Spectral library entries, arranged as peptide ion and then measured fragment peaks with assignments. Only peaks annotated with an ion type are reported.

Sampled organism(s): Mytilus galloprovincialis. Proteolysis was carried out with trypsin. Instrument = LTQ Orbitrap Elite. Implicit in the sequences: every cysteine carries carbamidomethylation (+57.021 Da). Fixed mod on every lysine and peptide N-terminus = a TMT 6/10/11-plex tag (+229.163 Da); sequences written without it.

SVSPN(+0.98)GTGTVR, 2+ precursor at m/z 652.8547
175.119 ... 22 = y1
230.170 ... 40 = tag ion
289.208 ... 9 = a1
317.202 ... 28 = b1
388.275 ... 17 = a2
416.270 ... 24 = b2
503.302 ... 32 = b3
590.325 ... 100 = y6
687.341 ... 8 = y7-H2O
688.324 ... 7 = y7-NH3
705.351 ... 18 = y7
715.383 ... 43 = b5
772.401 ... 9 = b6
785.379 ... 9 = y8-NH3
802.404 ... 20 = y8
873.449 ... 8 = b7
930.470 ... 14 = b8
988.505 ... 10 = y10
1031.513 ... 12 = b9
Conf.: firm

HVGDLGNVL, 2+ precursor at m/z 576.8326
110.071 ... 8 = imm. H
172.072 ... 4 = internal-GN
230.170 ... 28 = tag ion
339.236 ... 5 = a1
367.229 ... 34 = b1
438.304 ... 9 = a2
466.299 ... 18 = b2
523.319 ... 5 = b3
638.346 ... 100 = b4
751.433 ... 20 = b5
808.453 ... 34 = b6
894.498 ... 13 = a7
922.494 ... 42 = b7
Conf.: firm